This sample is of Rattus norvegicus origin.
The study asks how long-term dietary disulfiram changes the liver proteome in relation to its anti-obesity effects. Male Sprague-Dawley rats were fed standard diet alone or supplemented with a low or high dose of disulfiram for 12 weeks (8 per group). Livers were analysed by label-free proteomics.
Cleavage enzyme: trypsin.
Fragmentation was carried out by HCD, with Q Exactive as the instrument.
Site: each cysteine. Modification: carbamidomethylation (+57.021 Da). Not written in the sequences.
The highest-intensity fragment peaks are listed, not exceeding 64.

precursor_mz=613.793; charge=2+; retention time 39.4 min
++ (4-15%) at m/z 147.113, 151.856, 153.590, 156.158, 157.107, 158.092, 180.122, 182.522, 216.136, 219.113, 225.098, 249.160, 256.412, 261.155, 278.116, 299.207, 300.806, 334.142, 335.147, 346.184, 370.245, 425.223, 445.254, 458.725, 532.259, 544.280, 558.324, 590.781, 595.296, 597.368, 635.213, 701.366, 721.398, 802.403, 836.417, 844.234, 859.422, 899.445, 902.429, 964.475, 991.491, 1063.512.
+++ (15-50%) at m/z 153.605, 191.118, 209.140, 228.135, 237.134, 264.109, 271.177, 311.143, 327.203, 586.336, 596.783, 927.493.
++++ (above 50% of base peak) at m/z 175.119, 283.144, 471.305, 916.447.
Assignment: YFGGTDDPAKR
Conf.: 99%
Chemical formula: C54H79N15O18; Explained intensity: 48%; Protein match: Carboxylesterase 1D (Ces1d, P16303); Residues: 401-411; Order taken from the database: P8-K10
Interpreted peaks:
m/z 157.107: y1-H2O
m/z 158.092: y1-NH3
m/z 175.119: y1
m/z 283.144: a2
m/z 311.143: b2
m/z 458.725: y9(2+)
m/z 471.305: y4
m/z 532.259: y10(2+)
m/z 586.336: y5
m/z 701.366: y6
m/z 802.403: y7
m/z 859.422: y8
m/z 916.447: y9
m/z 1063.512: y10